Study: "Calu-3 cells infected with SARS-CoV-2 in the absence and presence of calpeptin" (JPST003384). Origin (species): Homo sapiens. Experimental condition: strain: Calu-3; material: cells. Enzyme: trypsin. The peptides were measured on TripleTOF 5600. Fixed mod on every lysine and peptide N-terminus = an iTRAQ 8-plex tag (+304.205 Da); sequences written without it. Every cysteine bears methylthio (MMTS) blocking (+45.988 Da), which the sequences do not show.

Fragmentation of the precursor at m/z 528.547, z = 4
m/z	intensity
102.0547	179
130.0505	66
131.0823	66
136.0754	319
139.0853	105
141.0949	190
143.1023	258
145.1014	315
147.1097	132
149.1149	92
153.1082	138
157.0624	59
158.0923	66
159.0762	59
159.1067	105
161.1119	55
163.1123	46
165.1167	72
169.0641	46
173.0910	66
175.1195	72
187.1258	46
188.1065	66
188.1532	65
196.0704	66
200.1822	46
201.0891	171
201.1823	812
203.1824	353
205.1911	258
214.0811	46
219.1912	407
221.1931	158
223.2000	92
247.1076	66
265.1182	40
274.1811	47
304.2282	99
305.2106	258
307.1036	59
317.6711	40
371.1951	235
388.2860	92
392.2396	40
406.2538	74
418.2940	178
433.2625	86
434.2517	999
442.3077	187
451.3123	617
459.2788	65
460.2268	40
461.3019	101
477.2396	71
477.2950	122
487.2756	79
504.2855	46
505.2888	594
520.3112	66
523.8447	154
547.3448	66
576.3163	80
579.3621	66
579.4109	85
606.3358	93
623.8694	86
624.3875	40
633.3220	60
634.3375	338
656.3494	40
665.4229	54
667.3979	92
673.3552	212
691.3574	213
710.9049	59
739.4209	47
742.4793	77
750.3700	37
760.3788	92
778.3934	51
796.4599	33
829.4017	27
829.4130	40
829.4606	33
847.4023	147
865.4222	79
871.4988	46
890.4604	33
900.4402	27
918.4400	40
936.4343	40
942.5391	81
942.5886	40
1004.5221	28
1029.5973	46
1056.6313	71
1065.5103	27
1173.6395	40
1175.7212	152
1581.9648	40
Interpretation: EAEGSSAEYKK, 99%
Elemental formula: C71[13C]21H151N22[15N]3O30
Theoretical neutral mass: 2110.1674 Da
Explained intensity: 42%
Bond coverage: 10 of 10
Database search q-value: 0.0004
Organism: Homo sapiens
Precursor neutral mass: 2110.159 Da
Residues whose order the peaks leave open: none
Interpreted peaks: 102.0547 E immonium | 136.0754 Y immonium | 305.2106 cleaved tag | 406.2538 a1 | 434.2517 b1 | 442.3077 y2(2+) | 451.3123 y1 | 477.2950 a2 | 487.2756 b2-18 | 505.2888 b2 | 523.8447 y3(2+) | 579.3621 y4-18(2+) | 606.3358 a3 | 634.3375 b3 | 667.3979 y6(2+) | 673.3552 b4-18 | 691.3574 b4 | 710.9049 y7(2+) | 739.4209 y8(2+) | 760.3788 b5-18 | 778.3934 b5 | 847.4023 b6-18 | 865.4222 b6 | 918.4400 b7-18 | 1065.5103 b8 | 1175.7212 y4